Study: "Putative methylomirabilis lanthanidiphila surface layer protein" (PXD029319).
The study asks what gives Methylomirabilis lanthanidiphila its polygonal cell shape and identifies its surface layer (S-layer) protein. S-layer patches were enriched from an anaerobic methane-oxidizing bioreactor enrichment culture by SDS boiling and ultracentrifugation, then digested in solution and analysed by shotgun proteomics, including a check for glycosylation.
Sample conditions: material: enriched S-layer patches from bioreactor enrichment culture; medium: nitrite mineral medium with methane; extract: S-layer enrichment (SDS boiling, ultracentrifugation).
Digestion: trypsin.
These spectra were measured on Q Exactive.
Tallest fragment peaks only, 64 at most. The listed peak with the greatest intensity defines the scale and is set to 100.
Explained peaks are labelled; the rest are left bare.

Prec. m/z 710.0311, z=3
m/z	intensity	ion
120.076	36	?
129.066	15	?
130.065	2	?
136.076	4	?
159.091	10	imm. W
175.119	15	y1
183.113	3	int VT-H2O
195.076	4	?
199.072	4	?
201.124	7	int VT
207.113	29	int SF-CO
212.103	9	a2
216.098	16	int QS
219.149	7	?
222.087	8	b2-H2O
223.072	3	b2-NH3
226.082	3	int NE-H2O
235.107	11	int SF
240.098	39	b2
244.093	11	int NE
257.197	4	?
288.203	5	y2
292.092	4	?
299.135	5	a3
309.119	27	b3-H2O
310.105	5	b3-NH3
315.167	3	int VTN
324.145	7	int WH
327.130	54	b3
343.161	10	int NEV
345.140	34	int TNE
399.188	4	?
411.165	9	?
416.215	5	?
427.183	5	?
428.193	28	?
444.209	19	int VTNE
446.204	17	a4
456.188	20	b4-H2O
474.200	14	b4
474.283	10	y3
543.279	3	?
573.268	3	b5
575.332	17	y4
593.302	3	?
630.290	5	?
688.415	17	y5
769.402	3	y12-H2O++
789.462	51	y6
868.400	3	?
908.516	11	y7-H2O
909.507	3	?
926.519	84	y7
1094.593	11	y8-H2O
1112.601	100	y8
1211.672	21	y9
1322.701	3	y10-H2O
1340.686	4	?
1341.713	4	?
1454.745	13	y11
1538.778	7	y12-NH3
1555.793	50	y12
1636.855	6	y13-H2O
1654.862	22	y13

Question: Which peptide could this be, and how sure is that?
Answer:
1. (-17.03)-QQSFVTNEVWHTLTWLR	99%

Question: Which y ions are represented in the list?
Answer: y1, y2, y3, y4, y5, y6, y7, y8, y9, y11, y12 and y13.

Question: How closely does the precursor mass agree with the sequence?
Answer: That is an error of +8.3 ppm, since the calculated m/z is 710.0252.

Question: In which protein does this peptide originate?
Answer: Nitric-oxide reductase (MELA_02434, A0A564ZL33), residues 738 to 754.